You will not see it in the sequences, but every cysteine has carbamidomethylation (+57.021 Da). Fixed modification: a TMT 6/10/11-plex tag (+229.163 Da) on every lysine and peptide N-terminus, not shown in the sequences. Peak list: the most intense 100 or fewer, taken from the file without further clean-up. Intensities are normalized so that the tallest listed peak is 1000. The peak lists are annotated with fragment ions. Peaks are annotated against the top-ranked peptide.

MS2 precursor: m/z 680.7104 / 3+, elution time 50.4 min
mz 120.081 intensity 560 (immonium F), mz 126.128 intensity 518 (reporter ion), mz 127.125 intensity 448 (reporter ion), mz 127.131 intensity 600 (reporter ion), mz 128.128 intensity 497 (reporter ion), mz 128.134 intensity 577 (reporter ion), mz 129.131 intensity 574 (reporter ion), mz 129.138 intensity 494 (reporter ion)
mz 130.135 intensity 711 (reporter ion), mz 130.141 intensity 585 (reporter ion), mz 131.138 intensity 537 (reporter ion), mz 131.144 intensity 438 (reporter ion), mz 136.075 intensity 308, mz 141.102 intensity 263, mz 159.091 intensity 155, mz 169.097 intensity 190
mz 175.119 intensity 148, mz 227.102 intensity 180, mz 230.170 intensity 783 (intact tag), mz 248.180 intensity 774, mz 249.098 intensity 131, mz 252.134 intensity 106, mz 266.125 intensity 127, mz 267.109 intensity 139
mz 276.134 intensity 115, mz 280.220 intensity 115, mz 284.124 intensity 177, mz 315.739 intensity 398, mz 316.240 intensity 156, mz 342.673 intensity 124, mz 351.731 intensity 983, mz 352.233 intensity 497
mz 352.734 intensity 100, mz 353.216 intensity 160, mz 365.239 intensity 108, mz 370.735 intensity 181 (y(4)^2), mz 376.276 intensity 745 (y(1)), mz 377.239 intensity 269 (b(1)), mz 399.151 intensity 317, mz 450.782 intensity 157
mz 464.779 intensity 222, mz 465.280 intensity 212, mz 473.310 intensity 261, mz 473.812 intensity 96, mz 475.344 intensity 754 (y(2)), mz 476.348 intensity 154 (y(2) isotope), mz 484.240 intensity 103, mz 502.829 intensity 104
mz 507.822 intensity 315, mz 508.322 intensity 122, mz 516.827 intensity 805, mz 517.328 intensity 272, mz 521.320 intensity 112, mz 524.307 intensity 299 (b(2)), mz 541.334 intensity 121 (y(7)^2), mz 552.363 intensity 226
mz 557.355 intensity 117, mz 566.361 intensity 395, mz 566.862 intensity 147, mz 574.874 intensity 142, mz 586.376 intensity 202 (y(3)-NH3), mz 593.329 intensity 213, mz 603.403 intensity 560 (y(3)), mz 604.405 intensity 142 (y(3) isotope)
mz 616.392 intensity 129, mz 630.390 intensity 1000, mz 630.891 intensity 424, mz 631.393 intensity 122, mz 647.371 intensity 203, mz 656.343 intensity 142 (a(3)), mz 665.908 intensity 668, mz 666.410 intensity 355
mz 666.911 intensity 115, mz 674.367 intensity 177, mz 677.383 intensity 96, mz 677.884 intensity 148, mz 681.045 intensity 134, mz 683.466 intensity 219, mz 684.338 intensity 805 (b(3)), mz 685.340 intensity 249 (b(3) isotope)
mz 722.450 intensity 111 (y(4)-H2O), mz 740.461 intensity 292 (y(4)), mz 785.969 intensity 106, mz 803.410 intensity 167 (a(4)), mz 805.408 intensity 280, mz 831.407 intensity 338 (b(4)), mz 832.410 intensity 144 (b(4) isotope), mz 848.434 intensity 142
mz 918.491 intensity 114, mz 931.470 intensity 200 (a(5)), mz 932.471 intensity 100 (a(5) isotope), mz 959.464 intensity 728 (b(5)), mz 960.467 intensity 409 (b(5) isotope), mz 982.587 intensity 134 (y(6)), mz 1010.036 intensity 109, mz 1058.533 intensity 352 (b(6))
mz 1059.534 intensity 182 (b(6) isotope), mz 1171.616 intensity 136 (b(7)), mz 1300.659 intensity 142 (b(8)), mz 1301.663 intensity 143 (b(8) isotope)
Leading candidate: FFCFQVLEHQVK 0.99
Modifications: only the fixed ones | Molecular formula: C91[13C]8H148N20[15N]2O22S | Precursor error: +1.2 ppm | Share of listed intensity explained: 52% | Cleavages seen: 11 of 11 | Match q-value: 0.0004 | Neutral mass: 2039.109 Da | Stretches of unproven order: none

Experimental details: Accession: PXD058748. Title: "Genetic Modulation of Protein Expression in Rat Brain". The sample was obtained from Rattus norvegicus. Experimental condition: material: whole brain. Enzyme: trypsin. Spectra from Orbitrap Fusion, fragmentation method HCD.